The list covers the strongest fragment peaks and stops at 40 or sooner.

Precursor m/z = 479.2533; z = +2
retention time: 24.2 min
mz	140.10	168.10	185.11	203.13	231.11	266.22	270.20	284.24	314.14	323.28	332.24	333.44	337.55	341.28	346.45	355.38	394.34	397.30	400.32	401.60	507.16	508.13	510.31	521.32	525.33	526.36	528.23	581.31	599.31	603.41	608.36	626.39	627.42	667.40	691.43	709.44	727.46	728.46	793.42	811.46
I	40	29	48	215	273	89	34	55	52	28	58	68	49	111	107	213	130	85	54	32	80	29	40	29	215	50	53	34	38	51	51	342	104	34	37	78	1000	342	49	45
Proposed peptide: TETTIAGHK, 0.99
Molecular formula: C40H68N12O15
Theoretical neutral mass: 956.4927 Da
Precursor error: -0.7 ppm
Intensity explained: 79%
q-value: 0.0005
From protein: Uncharacterized protein (Bd2223, Q6ML03)
Organism: Bdellovibrio bacteriovorus
Neutral mass: 956.492 Da
Stretches of unproven order: T1-E2, I5-A6
Ion assignments: 203.13 [a2], 231.11 [b2], 266.22 [y2-H2O], 284.24 [y2], 314.14 [b3-H2O], 323.28 [y3-H2O], 332.24 [b3], 341.28 [y3], 355.38 [y7-H2O++], 397.30 [b8-H2O++], 525.33 [y5], 526.36 [y5 M+1], 528.23 [b5-H2O], 599.31 [b6-H2O], 608.36 [y6-H2O], 626.39 [y6], 627.42 [y6 M+1], 709.44 [y7-H2O], 727.46 [y7], 728.46 [y7 M+1], 793.42 [b8-H2O], 811.46 [b8]

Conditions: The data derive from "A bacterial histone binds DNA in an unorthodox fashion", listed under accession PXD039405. Experimental condition: organism: Bdellovibrio bacteriovorus; material: cells; extract: sucrose gradient top fraction (soluble cytosolic proteins); method: LTQ Orbitrap Velos, CID, 120 min stepped gradient. Protein digestion was performed with trypsin. These are CID spectra. Fragment tolerance: 0.5 m/z.